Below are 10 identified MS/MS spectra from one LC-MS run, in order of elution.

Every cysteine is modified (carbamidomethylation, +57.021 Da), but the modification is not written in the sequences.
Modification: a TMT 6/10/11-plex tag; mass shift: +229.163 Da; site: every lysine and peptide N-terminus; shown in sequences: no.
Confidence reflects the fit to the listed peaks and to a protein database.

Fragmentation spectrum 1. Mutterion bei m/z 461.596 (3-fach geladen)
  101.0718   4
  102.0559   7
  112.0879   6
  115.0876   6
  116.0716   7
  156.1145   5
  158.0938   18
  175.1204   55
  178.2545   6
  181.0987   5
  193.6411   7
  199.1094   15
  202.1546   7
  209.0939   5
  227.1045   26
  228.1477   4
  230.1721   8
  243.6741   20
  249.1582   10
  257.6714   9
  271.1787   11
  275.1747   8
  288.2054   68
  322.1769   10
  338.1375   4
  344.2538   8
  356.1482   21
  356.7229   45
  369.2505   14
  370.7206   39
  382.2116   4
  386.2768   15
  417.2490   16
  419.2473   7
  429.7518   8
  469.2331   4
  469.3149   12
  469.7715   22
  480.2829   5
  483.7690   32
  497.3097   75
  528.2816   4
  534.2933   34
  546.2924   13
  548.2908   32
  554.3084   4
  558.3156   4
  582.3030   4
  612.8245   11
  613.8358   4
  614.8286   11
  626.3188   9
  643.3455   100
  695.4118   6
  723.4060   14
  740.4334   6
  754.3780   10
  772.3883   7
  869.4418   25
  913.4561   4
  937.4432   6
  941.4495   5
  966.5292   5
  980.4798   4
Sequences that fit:
1. RQPEPEELR (high)
Bonds covered: 8 of 8
Organism: Desulfitobacterium hafniense
Precursor neutral mass: 1381.766 Da
Ion assignments: y1 (175.1204) | y2 (288.2054) | y3 (417.2490) | y4 (546.2924) | y5 (643.3455) | y5²⁺ (322.1769) | y6 (772.3883) | y7 (869.4418) | b1 (386.2768) | b1²⁺ (193.6411) | b2²⁺ (257.6714) | b4 (740.4334) | b4²⁺ (370.7206) | b5²⁺ (419.2473) | b6 (966.5292) | b6²⁺ (483.7690) | b7²⁺ (548.2908) | y1-NH3 (158.0938) | y2-NH3 (271.1787) | y4-H2O (528.2816) | y5-NH3 (626.3188) | y6-H2O (754.3780) | y8-NH3 (980.4798) | b2-NH3 (497.3097) | b2-NH3²⁺ (249.1582) | b4-NH3 (723.4060) | internal PE-CO (199.1094) | internal PE-H2O (209.0939) | internal PE (227.1045) | internal EPE-H2O (338.1375) | internal EPE (356.1482) | internal PEEL (469.2331) | imm. Q (101.0718) | imm. E (102.0559) | imm. R-NH3 (112.0879) | cleaved tag (230.1721)

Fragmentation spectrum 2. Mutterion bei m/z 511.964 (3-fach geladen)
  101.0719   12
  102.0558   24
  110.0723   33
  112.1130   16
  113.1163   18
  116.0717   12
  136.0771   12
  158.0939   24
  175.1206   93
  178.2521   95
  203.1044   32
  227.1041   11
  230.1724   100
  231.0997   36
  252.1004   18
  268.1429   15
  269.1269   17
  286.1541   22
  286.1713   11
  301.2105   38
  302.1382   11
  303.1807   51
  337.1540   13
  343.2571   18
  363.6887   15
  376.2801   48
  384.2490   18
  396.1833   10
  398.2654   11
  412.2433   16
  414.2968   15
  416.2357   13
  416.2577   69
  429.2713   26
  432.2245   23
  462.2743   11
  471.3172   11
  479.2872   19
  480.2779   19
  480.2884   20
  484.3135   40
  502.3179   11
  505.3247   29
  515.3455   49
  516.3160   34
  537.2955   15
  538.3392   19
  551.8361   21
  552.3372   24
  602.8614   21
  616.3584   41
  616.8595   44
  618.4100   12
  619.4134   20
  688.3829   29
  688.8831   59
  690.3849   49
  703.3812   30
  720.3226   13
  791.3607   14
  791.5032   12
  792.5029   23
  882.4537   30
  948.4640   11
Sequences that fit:
1. KEDLSAEQR (high)
Bonds covered: 5 of 8
Organism: Desulfitobacterium hafniense
Precursor neutral mass: 1532.870 Da
Ion assignments: y1 (175.1206) | y2 (303.1807) | y3 (432.2245) | y6 (703.3812) | b3²⁺ (416.2577) | b5²⁺ (516.3160) | b6²⁺ (551.8361) | b7²⁺ (616.3584) | y1-NH3 (158.0939) | y2-NH3 (286.1541) | imm. Q (101.0719) | imm. E (102.0558) | cleaved tag (230.1724) | b6²⁺ iso1 (552.3372) | b7²⁺ iso1 (616.8595)

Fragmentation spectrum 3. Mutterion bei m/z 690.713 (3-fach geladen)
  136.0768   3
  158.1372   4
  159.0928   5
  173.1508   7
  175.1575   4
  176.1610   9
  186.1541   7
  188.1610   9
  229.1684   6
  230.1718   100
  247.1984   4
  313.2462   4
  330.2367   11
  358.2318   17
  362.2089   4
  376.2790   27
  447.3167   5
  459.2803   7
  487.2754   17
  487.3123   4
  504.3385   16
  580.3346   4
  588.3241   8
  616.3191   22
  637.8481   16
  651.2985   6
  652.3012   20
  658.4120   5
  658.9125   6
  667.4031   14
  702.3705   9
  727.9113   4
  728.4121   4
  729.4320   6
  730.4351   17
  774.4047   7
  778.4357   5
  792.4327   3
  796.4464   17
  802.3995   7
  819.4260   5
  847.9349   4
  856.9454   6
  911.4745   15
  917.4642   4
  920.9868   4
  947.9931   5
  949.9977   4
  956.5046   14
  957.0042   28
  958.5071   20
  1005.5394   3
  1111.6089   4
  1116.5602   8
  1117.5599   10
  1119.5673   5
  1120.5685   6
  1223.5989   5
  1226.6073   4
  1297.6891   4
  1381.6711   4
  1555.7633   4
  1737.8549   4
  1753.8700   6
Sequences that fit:
1. QEEWKDEYQK (high)
Bonds covered: 9 of 9
Organism: Desulfitobacterium hafniense
Precursor neutral mass: 2069.117 Da
Ion assignments: y1 (376.2790) | y2 (504.3385) | y3 (667.4031) | y4 (796.4464) | y5 (911.4745) | y7²⁺ (727.9113) | y8²⁺ (792.4327) | b1 (358.2318) | b2 (487.2754) | b3 (616.3191) | b4 (802.3995) | b5²⁺ (580.3346) | b6²⁺ (637.8481) | b7²⁺ (702.3705) | b9²⁺ (847.9349) | y2-NH3 (487.3123) | y4-H2O (778.4357) | a1 (330.2367) | a2 (459.2803) | a3 (588.3241) | a4 (774.4047) | imm. Y (136.0768) | imm. W (159.0928) | cleaved tag (230.1718) | y7²⁺ iso1 (728.4121)

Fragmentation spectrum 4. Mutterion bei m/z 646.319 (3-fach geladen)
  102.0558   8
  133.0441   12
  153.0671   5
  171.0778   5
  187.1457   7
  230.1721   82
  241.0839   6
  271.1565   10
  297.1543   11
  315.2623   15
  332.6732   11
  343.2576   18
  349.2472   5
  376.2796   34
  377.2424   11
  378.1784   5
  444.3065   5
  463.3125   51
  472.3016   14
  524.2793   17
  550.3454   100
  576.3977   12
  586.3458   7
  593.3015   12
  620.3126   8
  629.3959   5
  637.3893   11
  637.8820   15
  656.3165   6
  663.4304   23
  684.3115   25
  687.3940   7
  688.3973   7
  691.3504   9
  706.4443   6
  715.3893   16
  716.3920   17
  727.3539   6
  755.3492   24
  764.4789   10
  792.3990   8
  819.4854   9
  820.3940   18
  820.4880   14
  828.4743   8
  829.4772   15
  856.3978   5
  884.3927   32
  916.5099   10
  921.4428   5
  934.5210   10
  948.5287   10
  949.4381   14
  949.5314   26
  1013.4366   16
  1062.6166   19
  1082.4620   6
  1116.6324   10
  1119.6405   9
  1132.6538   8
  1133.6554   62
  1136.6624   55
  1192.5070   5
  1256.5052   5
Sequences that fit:
1. FM(+15.99)CAEECTISSK (high)
Bonds covered: 11 of 11
Organism: Desulfitobacterium hafniense
Precursor neutral mass: 1935.935 Da
Ion assignments: y1 (376.2796) | y2 (463.3125) | y3 (550.3454) | y4 (663.4304) | y5 (764.4789) | b1 (377.2424) | b2 (524.2793) | b3 (684.3115) | b4 (755.3492) | b5 (884.3927) | b6 (1013.4366) | b3-CH4SO (620.3126) | b4-CH4SO (691.3504) | b5-CH4SO (820.3940) | b6-CH4SO (949.4381) | b8-H2O (1256.5052) | a1 (349.2472) | a3 (656.3165) | a4 (727.3539) | a5 (856.3978) | imm. E (102.0558) | imm. C(cam) (133.0441) | cleaved tag (230.1721)

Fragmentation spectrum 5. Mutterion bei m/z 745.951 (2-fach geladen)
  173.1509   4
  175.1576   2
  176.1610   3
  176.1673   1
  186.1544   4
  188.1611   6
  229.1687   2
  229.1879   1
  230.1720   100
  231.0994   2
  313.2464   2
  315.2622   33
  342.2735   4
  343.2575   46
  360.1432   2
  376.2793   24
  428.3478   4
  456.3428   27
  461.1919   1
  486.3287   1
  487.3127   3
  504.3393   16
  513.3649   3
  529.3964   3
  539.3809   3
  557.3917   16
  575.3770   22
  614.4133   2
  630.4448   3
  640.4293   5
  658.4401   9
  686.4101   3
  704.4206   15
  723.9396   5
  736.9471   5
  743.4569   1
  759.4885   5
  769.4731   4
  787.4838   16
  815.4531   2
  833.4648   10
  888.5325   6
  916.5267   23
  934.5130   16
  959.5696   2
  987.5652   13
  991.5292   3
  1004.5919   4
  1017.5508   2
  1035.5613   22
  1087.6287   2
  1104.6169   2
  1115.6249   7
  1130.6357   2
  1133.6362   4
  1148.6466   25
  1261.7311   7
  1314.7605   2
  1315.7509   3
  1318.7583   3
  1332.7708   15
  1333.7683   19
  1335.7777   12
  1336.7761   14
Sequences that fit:
1. ILTTEEAQK (high)
Bonds covered: 8 of 8
Organism: Desulfitobacterium hafniense
Precursor neutral mass: 1489.887 Da
Ion assignments: y1 (376.2793) | y2 (504.3393) | y3 (575.3770) | y4 (704.4206) | y5 (833.4648) | y6 (934.5130) | y7 (1035.5613) | y8 (1148.6466) | b1 (343.2575) | b2 (456.3428) | b3 (557.3917) | b4 (658.4401) | b5 (787.4838) | b6 (916.5267) | b7 (987.5652) | b8 (1115.6249) | y2-H2O (486.3287) | y2-NH3 (487.3127) | y4-H2O (686.4101) | y5-H2O (815.4531) | y7-H2O (1017.5508) | y8-H2O (1130.6357) | b3-H2O (539.3809) | b4-H2O (640.4293) | b5-H2O (769.4731) | a1 (315.2622) | a2 (428.3478) | a3 (529.3964) | a4 (630.4448) | a5 (759.4885) | a6 (888.5325) | a7 (959.5696) | a8 (1087.6287) | precursor-H2O²⁺ (736.9471) | internal TE (231.0994) | internal TEE (360.1432) | internal TTEE (461.1919) | cleaved tag (230.1720)

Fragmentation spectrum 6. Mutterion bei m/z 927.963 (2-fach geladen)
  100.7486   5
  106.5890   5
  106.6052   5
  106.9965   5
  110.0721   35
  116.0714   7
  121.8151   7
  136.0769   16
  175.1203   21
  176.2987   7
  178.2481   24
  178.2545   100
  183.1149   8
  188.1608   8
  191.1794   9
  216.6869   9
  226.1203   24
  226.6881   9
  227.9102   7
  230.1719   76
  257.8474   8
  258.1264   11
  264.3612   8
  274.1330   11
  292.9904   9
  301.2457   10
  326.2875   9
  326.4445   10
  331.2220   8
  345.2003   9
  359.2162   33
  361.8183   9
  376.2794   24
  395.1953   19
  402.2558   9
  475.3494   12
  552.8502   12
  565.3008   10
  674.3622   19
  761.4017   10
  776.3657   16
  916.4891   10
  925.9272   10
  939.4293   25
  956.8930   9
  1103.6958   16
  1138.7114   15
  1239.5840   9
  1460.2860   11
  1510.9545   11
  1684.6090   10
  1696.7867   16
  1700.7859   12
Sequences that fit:
1. EAWCYIEGSQNLR (high)
Bonds covered: 6 of 12
Organism: Desulfitobacterium hafniense
Precursor neutral mass: 1853.911 Da
Ion assignments: y1 (175.1203) | y6 (674.3622) | y8 (916.4891) | y10 (1239.5840) | b1 (359.2162) | b4 (776.3657) | b5 (939.4293) | a1 (331.2220) | a2 (402.2558) | imm. Y (136.0769) | cleaved tag (230.1719)

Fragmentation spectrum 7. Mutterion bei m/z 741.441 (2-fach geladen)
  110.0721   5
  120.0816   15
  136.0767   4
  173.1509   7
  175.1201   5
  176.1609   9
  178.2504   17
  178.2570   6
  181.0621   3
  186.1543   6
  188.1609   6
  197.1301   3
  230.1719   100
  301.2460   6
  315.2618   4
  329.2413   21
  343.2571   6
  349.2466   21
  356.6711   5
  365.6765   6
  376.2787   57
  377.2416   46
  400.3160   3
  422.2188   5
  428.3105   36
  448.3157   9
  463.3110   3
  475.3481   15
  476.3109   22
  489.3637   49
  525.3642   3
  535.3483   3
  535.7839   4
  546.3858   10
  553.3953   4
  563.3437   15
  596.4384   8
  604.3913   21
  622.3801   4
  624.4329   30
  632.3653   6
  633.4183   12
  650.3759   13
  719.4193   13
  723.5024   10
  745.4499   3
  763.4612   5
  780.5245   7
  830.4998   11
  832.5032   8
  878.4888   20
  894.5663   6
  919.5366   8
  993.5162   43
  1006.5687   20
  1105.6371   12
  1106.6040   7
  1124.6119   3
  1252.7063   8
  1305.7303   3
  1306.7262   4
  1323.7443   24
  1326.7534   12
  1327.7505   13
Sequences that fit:
1. FVSSIDDIK (high)
Bonds covered: 8 of 8
Organism: Desulfitobacterium hafniense
Precursor neutral mass: 1480.867 Da
Ion assignments: y1 (376.2787) | y2 (489.3637) | y3 (604.3913) | y4 (719.4193) | y5 (832.5032) | y6 (919.5366) | y7 (1006.5687) | y8 (1105.6371) | b1 (377.2416) | b2 (476.3109) | b3 (563.3437) | b4 (650.3759) | b5 (763.4612) | b6 (878.4888) | b7 (993.5162) | b8 (1106.6040) | b4-H2O (632.3653) | b5-H2O (745.4499) | a1 (349.2466) | a2 (448.3157) | a3 (535.3483) | a4 (622.3801) | imm. F (120.0816) | cleaved tag (230.1719)

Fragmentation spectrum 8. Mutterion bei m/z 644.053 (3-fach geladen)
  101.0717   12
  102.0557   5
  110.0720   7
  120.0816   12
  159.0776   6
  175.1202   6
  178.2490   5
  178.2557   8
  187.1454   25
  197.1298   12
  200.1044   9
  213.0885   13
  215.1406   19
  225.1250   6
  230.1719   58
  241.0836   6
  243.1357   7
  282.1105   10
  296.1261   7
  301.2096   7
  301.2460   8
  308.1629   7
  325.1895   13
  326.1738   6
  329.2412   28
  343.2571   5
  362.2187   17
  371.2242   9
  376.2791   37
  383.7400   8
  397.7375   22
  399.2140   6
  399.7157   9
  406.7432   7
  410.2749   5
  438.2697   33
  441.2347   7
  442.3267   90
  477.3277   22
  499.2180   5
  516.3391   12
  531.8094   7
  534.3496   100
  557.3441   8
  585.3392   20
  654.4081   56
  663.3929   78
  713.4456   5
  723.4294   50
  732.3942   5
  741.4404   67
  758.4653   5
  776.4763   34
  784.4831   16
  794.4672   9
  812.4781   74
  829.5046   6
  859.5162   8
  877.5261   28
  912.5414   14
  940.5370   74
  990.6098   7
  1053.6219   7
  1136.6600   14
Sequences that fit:
1. VLPDSAQLTLEGTK (high)
Bonds covered: 12 of 13
Organism: Desulfitobacterium hafniense
Precursor neutral mass: 1929.137 Da
Ion assignments: y1 (376.2791) | y2 (477.3277) | y3 (534.3496) | y4 (663.3929) | y5 (776.4763) | y6 (877.5261) | y7 (990.6098) | b1 (329.2412) | b2 (442.3267) | b4 (654.4081) | b5 (741.4404) | b6 (812.4781) | b7 (940.5370) | b8 (1053.6219) | y3-H2O (516.3391) | y5-H2O (758.4653) | y6-H2O (859.5162) | b5-H2O (723.4294) | b6-H2O (794.4672) | b9-H2O (1136.6600) | a1 (301.2460) | a5 (713.4456) | a6 (784.4831) | a7 (912.5414) | internal SA (159.0776) | internal LT-CO (187.1454) | internal LT-H2O (197.1298) | internal AQ (200.1044) | internal PD (213.0885) | internal LT (215.1406) | internal LE-H2O (225.1250) | internal LE (243.1357) | internal LPD (326.1738) | internal PDSAQ (499.2180) | imm. Q (101.0717) | imm. E (102.0557) | cleaved tag (230.1719)

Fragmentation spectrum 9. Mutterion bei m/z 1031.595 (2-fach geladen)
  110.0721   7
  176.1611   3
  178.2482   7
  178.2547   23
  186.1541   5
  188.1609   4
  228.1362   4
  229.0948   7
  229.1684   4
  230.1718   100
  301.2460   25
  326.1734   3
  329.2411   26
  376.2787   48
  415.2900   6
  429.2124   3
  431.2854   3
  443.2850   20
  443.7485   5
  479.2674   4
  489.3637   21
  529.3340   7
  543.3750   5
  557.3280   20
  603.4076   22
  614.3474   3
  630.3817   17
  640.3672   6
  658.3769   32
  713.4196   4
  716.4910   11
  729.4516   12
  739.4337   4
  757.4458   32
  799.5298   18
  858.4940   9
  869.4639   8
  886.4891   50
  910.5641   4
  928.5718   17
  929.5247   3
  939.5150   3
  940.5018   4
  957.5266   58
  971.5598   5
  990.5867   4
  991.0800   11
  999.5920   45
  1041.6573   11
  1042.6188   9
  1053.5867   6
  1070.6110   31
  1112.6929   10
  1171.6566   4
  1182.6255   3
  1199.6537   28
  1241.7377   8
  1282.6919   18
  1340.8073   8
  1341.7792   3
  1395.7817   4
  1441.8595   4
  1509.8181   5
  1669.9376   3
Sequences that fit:
1. VNNTVEAIEM(+15.99)INIK (high)
Bonds covered: 13 of 13
Organism: Desulfitobacterium hafniense
Precursor neutral mass: 2061.175 Da
Ion assignments: y1 (376.2787) | y2 (489.3637) | y3 (603.4076) | y4 (716.4910) | b1 (329.2411) | b2 (443.2850) | b3 (557.3280) | b4 (658.3769) | b5 (757.4458) | b6 (886.4891) | b7 (957.5266) | b8 (1070.6110) | b9 (1199.6537) | y5-CH4SO (799.5298) | y6-CH4SO (928.5718) | y7-CH4SO (1041.6573) | y8-CH4SO (1112.6929) | y9-CH4SO (1241.7377) | y10-CH4SO (1340.8073) | y11-CH4SO (1441.8595) | y13-CH4SO (1669.9376) | b4-H2O (640.3672) | b5-H2O (739.4337) | b6-NH3 (869.4639) | b7-H2O (939.5150) | b7-NH3 (940.5018) | b8-NH3 (1053.5867) | b9-NH3 (1182.6255) | b10-CH4SO (1282.6919) | b11-CH4SO (1395.7817) | b12-CH4SO (1509.8181) | a1 (301.2460) | a2 (415.2900) | a3 (529.3340) | a4 (630.3817) | a5 (729.4516) | a6 (858.4940) | a8 (1042.6188) | a9 (1171.6566) | precursor-CH4SO²⁺ (999.5920) | internal IN (228.1362) | internal NN (229.0948) | internal NNTV (429.2124) | cleaved tag (230.1718)

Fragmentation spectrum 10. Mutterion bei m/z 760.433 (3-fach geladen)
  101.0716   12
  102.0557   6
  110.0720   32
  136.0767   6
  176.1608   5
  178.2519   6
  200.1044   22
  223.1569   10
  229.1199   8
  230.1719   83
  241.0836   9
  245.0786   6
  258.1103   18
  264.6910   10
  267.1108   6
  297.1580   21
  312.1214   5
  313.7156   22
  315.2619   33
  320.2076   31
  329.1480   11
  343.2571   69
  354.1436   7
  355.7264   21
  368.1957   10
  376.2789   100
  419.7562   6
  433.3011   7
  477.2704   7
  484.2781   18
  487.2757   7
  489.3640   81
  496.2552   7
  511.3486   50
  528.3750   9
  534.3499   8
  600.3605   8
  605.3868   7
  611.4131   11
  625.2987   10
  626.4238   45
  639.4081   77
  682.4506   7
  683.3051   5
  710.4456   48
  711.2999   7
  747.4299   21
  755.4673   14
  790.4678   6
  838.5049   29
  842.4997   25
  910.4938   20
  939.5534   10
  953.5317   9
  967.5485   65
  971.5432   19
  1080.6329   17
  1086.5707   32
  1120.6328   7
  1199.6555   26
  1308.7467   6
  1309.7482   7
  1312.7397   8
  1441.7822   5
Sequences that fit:
1. LPAQAQEILDESEHIK (high)
Bonds covered: 14 of 15
Organism: Desulfitobacterium hafniense
Precursor neutral mass: 2278.277 Da
Ion assignments: y1 (376.2789) | y2 (489.3640) | y3 (626.4238) | y3²⁺ (313.7156) | y4 (755.4673) | y5 (842.4997) | y6 (971.5432) | y7 (1086.5707) | y8 (1199.6555) | y9 (1312.7397) | y10 (1441.7822) | b1 (343.2571) | b3 (511.3486) | b4 (639.4081) | b5 (710.4456) | b6 (838.5049) | b7 (967.5485) | b8 (1080.6329) | b10 (1308.7467) | y6-H2O (953.5317) | y6-H2O²⁺ (477.2704) | a1 (315.2619) | a4 (611.4131) | a5 (682.4506) | a7 (939.5534) | internal AQ (200.1044) | internal LD (229.1199) | internal DE (245.0786) | internal QE (258.1103) | internal EH (267.1108) | internal PAQ (297.1580) | internal AQE (329.1480) | internal SEH (354.1436) | internal PAQA (368.1957) | internal QEIL (484.2781) | internal PAQAQ (496.2552) | internal PAQAQE (625.2987) | imm. Q (101.0716) | imm. E (102.0557) | imm. H (110.0720) | cleaved tag (230.1719) | b10 iso1 (1309.7482)

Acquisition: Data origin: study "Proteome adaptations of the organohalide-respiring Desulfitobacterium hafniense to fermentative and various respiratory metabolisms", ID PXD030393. Origin (species): Desulfitobacterium hafniense DCB-2. The sample: strain: DCB-2; material: cells; extract: OFF-Gel peptide fraction; fraction: 02. Digestion protease: trypsin. Tandem mass spectra were obtained on Orbitrap Fusion Lumos by means of HCD fragmentation.